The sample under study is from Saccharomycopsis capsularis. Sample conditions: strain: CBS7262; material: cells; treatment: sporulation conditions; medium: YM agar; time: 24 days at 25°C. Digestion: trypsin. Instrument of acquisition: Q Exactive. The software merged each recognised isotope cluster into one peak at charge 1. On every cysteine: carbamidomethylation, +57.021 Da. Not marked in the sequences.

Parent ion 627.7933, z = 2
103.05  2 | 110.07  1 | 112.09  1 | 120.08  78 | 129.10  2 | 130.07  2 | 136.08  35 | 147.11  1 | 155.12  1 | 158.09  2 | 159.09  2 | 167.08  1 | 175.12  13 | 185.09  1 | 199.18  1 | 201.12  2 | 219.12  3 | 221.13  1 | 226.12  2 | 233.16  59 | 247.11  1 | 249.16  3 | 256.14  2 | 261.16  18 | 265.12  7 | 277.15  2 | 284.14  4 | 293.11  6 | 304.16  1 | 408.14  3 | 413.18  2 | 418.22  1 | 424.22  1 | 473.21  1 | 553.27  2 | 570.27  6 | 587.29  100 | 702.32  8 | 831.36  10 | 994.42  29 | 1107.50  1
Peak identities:
y1: 175.12
y2: 304.16
y4: 587.29
y5: 702.32
y6: 831.36
y7: 994.42
y8: 1107.50
b2: 261.16
b3: 424.22
b4: 553.27
y1-NH3: 158.09
y3-NH3: 473.21
y4-NH3: 570.27
a2: 233.16
int LY-CO: 249.16
int PW-CO: 256.14
int YE-CO: 265.12
int LY: 277.15
int PW: 284.14
int YE: 293.11
int YED: 408.14
int PWE: 413.18
immonium R-NH3: 112.09
immonium F: 120.08
immonium Y: 136.08
immonium W: 159.09
Leading candidate: FLYEDPWER, probability 99%
Molecular formula: C60H79N13O17 | Calculated mass: 1253.5717 Da | Residues the ladder does not order: P6-W7